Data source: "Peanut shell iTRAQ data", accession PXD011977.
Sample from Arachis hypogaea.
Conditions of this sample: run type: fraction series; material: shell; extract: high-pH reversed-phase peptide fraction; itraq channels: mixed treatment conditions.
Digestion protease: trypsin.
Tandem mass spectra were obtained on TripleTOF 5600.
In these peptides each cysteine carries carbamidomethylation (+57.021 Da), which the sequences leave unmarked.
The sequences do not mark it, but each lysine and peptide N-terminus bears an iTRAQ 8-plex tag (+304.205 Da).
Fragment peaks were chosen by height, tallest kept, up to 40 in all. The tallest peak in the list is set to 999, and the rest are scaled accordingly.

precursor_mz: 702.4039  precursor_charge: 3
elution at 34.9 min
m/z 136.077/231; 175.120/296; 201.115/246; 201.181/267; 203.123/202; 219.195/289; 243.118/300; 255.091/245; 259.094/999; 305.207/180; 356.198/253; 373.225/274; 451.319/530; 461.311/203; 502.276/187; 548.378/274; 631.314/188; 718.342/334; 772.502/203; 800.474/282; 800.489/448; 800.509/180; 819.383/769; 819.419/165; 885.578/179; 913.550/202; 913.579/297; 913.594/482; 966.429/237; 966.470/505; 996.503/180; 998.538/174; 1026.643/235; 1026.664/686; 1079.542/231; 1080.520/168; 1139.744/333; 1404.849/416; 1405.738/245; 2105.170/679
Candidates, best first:
* RPLEIILFTSEEPTR, 99%
Formula: C88[13C]7H157N24[15N]O28
Calculated mass: 2104.1835 Da
Mass error: +3.0 ppm
Backbone bonds with an ion: 10 of 14
Observed mass: 2104.190 Da
Fragment matches: y1 (175.120), y4-17^2 (243.118), y3-17 (356.198), y3 (373.225), b1 (461.311), y5 (631.314), y6 (718.342), a4 (772.502), b4 (800.489), y7 (819.383), b5 (913.579), y8 (966.470), b6 (1026.664), y9 (1079.542), b7 (1139.744)